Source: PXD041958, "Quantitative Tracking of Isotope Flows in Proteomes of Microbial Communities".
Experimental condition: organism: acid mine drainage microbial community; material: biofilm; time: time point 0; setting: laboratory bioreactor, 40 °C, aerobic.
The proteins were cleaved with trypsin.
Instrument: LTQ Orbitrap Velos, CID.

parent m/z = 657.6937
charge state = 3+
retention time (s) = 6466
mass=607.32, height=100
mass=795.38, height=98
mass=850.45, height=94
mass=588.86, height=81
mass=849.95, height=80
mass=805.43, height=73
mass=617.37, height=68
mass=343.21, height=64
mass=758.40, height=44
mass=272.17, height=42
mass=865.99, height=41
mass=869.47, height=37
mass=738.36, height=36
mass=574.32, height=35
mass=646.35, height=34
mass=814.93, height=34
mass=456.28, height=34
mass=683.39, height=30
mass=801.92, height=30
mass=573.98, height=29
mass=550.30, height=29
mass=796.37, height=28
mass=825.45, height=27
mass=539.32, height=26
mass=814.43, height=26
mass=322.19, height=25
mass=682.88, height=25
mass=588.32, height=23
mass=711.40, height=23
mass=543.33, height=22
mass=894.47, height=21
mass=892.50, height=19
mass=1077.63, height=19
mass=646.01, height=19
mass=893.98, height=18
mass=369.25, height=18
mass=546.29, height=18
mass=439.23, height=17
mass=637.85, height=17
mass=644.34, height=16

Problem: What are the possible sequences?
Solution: ALALSPGSVPALVGMGDLFR (0.99)

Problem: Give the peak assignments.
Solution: 607.32 is y5; 795.38 is y7; 850.45 is y17-17(2+) M+1; 849.95 is y17-17(2+); 758.40 is y15(2+); 738.36 is y6; 456.28 is b5; 801.92 is y16(2+); 550.30 is y4; 322.19 is y2; 588.32 is y11(2+); 1077.63 is b12; 893.98 is y18(2+); 369.25 is b4; 637.85 is y12(2+)

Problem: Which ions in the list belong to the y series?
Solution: y2, y4, y5, y6, y7, y11, y12, y15, y16 and y18.

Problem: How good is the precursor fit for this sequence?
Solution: Taking 657.6959 as the calculated m/z, the error equals -3.4 ppm.